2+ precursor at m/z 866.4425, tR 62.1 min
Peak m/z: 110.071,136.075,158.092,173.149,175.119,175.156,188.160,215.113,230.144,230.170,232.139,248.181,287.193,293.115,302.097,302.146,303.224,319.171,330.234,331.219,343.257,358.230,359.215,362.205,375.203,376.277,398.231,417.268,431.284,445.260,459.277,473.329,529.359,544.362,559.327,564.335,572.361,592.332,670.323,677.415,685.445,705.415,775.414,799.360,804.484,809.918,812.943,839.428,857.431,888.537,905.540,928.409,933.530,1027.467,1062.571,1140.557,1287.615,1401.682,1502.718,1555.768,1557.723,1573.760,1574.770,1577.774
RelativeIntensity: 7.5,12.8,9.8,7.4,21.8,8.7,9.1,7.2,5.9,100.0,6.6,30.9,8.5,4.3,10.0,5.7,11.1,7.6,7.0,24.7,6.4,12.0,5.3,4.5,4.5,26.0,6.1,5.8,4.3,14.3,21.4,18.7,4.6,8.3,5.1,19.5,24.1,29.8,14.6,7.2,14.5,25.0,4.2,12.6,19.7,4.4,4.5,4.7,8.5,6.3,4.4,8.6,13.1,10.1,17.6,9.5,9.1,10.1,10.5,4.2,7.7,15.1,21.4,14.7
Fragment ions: imm Y (136.075); y(1)-NH3 (158.092); y(1) (175.119); y(2)-NH3 (215.113); tag ion (230.170); y(2) (232.139); EY internal (293.115); y(3)-NH3 (302.146); a(1) (303.224); y(3) (319.171); b(1) (331.219); NFL internal (375.203); a(2) (417.268); b(2) (445.260); a(3) (564.335); b(3) (592.332); y(6) (670.323); b(4) (705.415); y(7) (799.360); b(5) (804.484); prec-H2O^2 (857.431); y(8) (928.409); b(6) (933.530); y(9) (1027.467); b(7) (1062.571); y(10) (1140.557); y(11) (1287.615); y(12) (1401.682)
Call: (+229.16)-TNFLVEEYSTSGR, 99%
Modifications: a TMT 6/10/11-plex tag on the N-terminus; Elemental formula: C73[13C]4H119N18[15N]O26; Matched intensity: 55%; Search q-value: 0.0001; Residues whose order the peaks leave open: Y8-T10

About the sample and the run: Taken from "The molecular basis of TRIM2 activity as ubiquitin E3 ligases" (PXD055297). Species in the dataset: Homo sapiens and Mus musculus. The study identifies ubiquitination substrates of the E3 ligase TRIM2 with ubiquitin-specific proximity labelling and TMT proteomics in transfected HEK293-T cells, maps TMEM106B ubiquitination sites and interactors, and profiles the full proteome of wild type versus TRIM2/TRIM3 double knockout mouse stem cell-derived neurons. Sample conditions: method: TMT isobaric labelling, high pH reversed-phase fractionation, nanoLC-MS/MS DDA; fraction: fraction 11. Digestion was done with trypsin. Fragmentation: HCD.